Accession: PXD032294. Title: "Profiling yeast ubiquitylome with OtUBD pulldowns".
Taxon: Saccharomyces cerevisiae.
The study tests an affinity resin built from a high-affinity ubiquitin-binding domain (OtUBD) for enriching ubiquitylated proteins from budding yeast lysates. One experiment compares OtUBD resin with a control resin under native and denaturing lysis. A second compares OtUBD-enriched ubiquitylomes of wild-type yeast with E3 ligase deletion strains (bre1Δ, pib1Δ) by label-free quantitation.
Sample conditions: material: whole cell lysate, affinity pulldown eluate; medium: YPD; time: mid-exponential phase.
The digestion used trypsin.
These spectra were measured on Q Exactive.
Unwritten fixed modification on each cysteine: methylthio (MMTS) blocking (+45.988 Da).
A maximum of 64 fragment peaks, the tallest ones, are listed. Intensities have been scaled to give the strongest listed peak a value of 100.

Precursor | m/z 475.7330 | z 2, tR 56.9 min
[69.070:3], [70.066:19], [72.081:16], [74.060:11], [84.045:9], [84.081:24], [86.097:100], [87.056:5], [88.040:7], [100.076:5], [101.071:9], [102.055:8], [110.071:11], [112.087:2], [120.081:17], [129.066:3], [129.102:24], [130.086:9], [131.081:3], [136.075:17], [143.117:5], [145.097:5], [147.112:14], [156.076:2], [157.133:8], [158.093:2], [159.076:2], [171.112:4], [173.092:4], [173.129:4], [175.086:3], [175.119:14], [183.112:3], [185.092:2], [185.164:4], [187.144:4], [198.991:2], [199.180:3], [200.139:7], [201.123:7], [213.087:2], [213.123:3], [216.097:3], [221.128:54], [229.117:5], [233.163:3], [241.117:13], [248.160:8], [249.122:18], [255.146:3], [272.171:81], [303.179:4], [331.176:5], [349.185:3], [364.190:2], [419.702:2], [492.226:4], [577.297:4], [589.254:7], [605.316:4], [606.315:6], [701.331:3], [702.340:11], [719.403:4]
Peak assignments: [(175.12, "y1+ +R"), (272.17, "y2+ +P"), (589.25, "y5+ +DSD"), (702.34, "y6+ +I"), (249.12, "b2+ +TF"), (158.09, "y1-NH3+"), (255.15, "y2-NH3+"), (74.06, "a1+"), (221.13, "a2+"), (185.09, "int. DP-CO"), (201.12, "int. ID-CO"), (213.09, "int. DP"), (229.12, "int. ID"), (70.07, "P immonium"), (86.10, "L/I immonium"), (88.04, "D immonium"), (112.09, "R-NH3 immonium"), (120.08, "F immonium")]
Rank 1: TFIDSDPR (confidence 0.90)
Modified residues: none | Calculated mass: 949.4505 Da | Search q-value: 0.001 | Protein match: Sister chromatid cohesion protein PDS5 (PDS5, Q04264) | Residues: 366-373 | Organism: Saccharomyces cerevisiae | Precursor neutral mass: 949.451 Da